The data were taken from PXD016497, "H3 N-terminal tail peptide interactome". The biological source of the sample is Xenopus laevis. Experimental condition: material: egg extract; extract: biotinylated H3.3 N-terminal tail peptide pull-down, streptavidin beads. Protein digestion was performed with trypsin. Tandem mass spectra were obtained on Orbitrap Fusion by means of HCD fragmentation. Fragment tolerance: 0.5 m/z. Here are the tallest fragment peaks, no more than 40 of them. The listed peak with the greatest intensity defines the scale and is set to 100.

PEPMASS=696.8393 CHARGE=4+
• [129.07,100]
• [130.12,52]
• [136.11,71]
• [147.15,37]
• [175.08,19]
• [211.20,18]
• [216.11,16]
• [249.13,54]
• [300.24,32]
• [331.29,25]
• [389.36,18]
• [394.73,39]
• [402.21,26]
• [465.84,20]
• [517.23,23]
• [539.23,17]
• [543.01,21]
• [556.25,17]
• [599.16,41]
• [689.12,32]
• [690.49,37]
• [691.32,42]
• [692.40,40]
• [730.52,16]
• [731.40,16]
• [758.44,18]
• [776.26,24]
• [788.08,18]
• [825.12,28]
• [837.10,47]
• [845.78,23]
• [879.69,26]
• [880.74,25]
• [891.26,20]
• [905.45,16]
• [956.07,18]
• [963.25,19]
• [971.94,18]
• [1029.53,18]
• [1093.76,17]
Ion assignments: no assignments
Candidates, best first: unassigned